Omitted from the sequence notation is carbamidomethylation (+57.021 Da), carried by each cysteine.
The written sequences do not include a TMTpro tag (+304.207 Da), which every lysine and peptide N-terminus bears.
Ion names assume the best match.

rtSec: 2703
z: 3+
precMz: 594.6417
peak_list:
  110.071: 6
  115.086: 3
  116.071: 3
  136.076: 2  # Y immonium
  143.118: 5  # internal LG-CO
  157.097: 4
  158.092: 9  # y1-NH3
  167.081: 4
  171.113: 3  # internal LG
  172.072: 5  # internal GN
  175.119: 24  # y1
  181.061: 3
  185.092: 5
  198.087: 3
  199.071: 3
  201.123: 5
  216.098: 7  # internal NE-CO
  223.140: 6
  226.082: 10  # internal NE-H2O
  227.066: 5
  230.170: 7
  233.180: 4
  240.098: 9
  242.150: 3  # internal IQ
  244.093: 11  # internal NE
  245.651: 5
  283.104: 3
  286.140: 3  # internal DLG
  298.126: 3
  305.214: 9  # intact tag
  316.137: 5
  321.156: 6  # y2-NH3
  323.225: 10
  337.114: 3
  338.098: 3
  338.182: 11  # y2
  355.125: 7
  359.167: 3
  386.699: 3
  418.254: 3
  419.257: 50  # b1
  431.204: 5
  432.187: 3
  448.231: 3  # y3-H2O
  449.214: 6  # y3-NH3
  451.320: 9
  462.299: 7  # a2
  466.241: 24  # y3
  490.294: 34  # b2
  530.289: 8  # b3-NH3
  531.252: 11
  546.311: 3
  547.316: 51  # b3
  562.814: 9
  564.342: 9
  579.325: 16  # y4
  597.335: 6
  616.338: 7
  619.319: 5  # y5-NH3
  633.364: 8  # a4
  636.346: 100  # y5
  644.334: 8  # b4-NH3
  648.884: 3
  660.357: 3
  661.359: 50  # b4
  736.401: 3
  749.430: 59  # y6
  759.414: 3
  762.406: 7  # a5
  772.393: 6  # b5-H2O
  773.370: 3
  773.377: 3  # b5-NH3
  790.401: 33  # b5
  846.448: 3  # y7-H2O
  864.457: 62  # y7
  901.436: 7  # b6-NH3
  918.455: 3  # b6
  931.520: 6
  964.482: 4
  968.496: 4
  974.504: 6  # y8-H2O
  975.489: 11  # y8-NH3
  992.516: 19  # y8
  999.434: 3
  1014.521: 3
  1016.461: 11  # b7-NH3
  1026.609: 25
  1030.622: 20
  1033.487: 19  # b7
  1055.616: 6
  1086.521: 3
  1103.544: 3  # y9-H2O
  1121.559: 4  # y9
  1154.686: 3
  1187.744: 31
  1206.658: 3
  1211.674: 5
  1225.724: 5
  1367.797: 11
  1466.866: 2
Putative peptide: NAGNEQDLGIQYR
Posterior probability: 0.99
Mods: only the fixed ones; Molecular formula: C69[13C]7H121N21[15N]2O26; Monoisotopic mass: 1780.9029 Da; Matched intensity: 69%; Backbone bonds with an ion: 12 of 12; Measured neutral mass: 1780.903 Da; Order not fixed by the main ion series: none

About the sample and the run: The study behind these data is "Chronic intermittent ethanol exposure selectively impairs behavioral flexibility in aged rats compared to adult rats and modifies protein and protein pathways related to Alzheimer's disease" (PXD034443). The origin of the sample is Rattus norvegicus. Recorded for this sample: material: hippocampus; time: aged (70 weeks old at start); tmt mix: ethanol gavage and water gavage rats; fraction: 13. Proteins were cut into peptides with trypsin. Data acquired on Q Exactive HF.